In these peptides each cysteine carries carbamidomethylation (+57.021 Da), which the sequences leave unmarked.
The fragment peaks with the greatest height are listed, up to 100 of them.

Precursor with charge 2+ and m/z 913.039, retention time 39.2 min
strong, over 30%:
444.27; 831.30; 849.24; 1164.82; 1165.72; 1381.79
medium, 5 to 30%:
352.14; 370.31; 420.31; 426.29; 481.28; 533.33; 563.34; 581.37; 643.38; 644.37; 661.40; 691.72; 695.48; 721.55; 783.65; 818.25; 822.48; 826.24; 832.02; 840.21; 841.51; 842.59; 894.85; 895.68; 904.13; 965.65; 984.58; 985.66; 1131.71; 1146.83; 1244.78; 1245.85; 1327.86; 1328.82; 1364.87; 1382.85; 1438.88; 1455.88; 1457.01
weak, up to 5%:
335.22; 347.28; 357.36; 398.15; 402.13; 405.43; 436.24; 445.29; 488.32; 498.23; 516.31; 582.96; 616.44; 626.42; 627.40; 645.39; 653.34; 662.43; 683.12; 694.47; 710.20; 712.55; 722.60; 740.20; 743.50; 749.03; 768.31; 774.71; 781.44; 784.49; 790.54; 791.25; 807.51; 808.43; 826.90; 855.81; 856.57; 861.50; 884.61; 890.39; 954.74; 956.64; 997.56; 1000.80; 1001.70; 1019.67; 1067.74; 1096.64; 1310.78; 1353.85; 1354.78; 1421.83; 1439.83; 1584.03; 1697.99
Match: KLQQYPLIFLHPTVK
How sure: 0.99
Modifications: none | Theoretical neutral mass: 1824.0662 Da | Matched intensity: 71% | Protein: Uncharacterized protein (Tb11.47.0024, Q387C7) | Protein's organism: Trypanosoma brucei
Explained peaks:
347.28: y3
370.31: b3
426.29: y4-H2O
444.27: y4
445.29: y4 13C
481.28: b4-NH3
498.23: b4
563.34: y5-H2O
581.37: y5
643.38: b5-H2O
644.37: b5-NH3
645.39: b5-NH3 13C
661.40: b5
662.43: b5 13C
691.72: b11++
694.47: y6
783.65: y13-H2O++
840.21: b14++ or y14-H2O++
841.51: y7
842.59: y7 13C
849.24: y14++
954.74: y8
956.64: a8
984.58: b8
985.66: b8 13C
1067.74: y9
1131.71: b9
1164.82: y10
1165.72: y10 13C
1244.78: b10
1245.85: b10 13C
1310.78: y11-NH3
1327.86: y11
1328.82: y11 13C
1353.85: a11
1364.87: b11-NH3
1381.79: b11
1382.85: b11 13C
1438.88: y12-NH3
1439.83: y12-NH3 13C
1455.88: y12
1457.01: y12 13C
1584.03: y13

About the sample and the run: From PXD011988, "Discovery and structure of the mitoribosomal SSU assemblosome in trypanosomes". The sample is from Trypanosoma brucei brucei TREU927. Conditions of this sample: strain: TREU927; material: affinity-purified mitoribosomal small subunit assembly intermediate. For digestion, trypsin was used. Tandem mass spectra were obtained on LTQ Orbitrap Elite. Fragment masses are of low resolution, good to about 0.5 m/z.